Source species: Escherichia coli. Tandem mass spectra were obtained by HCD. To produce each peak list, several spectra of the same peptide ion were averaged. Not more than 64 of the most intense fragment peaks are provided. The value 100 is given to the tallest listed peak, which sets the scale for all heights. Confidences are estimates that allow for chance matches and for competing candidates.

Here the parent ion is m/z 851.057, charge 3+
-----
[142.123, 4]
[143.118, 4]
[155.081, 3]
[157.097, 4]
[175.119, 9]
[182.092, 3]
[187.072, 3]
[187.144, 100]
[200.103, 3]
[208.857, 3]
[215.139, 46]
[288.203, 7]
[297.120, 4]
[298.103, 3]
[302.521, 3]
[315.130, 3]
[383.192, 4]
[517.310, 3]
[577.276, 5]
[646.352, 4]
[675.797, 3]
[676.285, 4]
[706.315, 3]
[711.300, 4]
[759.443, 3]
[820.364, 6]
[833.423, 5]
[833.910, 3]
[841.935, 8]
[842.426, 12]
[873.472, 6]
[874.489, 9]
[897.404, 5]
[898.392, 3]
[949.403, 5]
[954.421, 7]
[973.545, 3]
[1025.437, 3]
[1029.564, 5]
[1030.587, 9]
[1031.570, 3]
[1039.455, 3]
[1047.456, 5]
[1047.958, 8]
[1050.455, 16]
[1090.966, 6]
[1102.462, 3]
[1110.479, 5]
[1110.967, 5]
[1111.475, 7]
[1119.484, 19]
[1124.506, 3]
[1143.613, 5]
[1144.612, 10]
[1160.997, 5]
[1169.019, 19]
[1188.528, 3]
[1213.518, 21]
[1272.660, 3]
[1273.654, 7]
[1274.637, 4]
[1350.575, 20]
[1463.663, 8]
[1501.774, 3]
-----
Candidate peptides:
- TIVGSGENGC[Carbamidomethyl]ILHYTENEC[Carbamidomethyl]ELR	high, 99%
PTMs: carbamidomethylation on C10 and carbamidomethylation on C19
Formula: C105H167N31O39S2
Theoretical neutral mass: 2550.1479 Da
Explained intensity: 66%
Order not shown by the fragments: T1-I2, G6-E7, G9-I11, C19-E20
Fragment ions: 157.097 (internal VG) | 175.119 (y1) | 187.072 (internal GE) | 187.144 (a2) | 215.139 (b2) | 288.203 (y2) | 577.276 (y4) | 675.797 (y10^2+) | 706.315 (y5) | 820.364 (y6) | 897.404 (y14^2+) | 949.403 (y7) | 954.421 (y15^2+) | 1047.456 (y17^2+) | 1047.958 (y17^2+ isotope) | 1050.455 (y8) | 1090.966 (y18^2+) | 1110.479 (y19-H2O^2+) | 1110.967 (y19-NH3^2+) | 1111.475 (y19-NH3^2+ isotope) | 1119.484 (y19^2+) | 1169.019 (y20^2+) | 1213.518 (y9) | 1350.575 (y10) | 1463.663 (y11)